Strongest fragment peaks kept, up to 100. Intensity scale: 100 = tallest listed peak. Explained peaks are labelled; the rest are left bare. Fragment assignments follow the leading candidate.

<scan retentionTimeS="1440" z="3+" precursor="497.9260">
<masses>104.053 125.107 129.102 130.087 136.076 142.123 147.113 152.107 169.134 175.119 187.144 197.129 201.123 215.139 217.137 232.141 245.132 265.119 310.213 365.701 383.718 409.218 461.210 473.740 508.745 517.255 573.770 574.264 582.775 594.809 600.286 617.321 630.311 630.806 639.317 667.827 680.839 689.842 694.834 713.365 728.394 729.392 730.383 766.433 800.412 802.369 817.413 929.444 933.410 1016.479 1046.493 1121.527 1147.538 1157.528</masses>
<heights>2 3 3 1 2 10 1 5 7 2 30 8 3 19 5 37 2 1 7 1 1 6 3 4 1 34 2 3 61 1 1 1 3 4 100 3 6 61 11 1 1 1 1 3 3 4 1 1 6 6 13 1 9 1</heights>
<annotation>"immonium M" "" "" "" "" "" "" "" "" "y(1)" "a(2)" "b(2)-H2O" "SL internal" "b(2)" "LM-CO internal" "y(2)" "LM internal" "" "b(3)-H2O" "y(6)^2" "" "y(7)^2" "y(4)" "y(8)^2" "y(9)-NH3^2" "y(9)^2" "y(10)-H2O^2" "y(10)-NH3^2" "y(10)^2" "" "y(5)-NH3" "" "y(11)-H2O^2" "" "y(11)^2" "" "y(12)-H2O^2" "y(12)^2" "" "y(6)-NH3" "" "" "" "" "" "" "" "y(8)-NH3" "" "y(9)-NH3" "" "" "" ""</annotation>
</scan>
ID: LTLMSESLRNDGR
Probability: 0.99
Also possible: none
PTMs: none
Formula: C60H106N20O22S
Theoretical neutral mass: 1490.7511 Da
Precursor error: +3.4 ppm
Explained intensity: 80%
Backbone bonds with an ion: 10 of 12
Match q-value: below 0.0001
From protein: succinate dehydrogenase (Celly_1407, F0RHX0)
Species: Cellulophaga lytica
Order not fixed by the main ion series: L8-R9, N10-D11

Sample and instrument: The study's record names Cellulophaga lytica and Pseudosulfitobacter pseudonitzschiae. The sample: material: cells from agar colonies; medium: RMAR agar (1.2% agar). Cleavage enzyme: trypsin. MS instrument: Orbitrap Exploris 480 | fragmentation: HCD.